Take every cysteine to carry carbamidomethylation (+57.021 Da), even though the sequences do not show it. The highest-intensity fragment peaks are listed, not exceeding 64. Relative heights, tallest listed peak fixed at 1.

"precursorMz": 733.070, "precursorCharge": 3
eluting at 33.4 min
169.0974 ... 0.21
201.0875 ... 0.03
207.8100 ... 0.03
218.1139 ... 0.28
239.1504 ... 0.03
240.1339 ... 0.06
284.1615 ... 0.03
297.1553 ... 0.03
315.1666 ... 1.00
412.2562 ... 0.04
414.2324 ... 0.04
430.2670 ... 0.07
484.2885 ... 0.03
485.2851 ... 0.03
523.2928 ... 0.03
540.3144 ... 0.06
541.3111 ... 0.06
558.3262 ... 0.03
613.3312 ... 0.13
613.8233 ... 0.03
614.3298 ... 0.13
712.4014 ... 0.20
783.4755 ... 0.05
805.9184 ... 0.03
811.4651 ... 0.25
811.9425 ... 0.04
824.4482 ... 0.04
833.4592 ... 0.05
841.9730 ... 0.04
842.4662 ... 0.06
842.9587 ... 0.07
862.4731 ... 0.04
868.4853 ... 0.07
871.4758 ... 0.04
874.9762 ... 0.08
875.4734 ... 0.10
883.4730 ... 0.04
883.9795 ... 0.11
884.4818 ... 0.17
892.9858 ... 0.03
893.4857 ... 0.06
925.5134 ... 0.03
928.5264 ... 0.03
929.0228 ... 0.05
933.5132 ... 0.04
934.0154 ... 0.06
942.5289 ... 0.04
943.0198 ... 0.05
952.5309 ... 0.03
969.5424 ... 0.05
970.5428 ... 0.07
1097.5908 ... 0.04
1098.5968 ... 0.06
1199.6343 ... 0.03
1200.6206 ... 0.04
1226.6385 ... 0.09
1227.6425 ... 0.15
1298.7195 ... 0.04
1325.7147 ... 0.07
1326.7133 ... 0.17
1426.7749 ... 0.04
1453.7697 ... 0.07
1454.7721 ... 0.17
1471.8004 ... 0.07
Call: RVEVEVVGTQEVQKTTVPAQ (secure)
PTMs: none
Theoretical neutral mass: 2196.1750 Da
Explained intensity: 59%
Backbone bonds with an ion: 13 of 19
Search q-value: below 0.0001
Identified fragments: 218.1139 is y2+ | 315.1666 is y3+ | 414.2324 is y4+ | 484.2885 is b4+ | 613.3312 is b5+ | 712.4014 is b6+ | 811.4651 is b7+ | 868.4853 is b8+ | 969.5424 is b9+ | 1097.5908 is b10+ | 1226.6385 is b11+ | 613.8233 is b11++ | 1325.7147 is b12+ | 1453.7697 is b13+ | 201.0875 is y2-NH3+ | 297.1553 is y3-H2O+ | 239.1504 is b2-NH3+ | 883.4730 is b16-H2O++ | 883.9795 is b16-NH3++ | 933.5132 is b17-NH3++ | 783.4755 is a7+ | 169.0974 is int(PA) | 430.2670 is int(KTTV) | 884.4818 is b16-NH3++ isotope | 934.0154 is b17-NH3++ isotope

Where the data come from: This one is from Burkholderia sp. H5.7(2011). Recorded for this sample: strain: SRS-46; genome: SAMN08567954; material: cells; treatment: untreated (no uranium); dose: 0 µM uranium; time: 1 day; medium: 4 M medium with 0.04% yeast extract. Protease: trypsin. Tandem mass spectra were obtained on Q Exactive.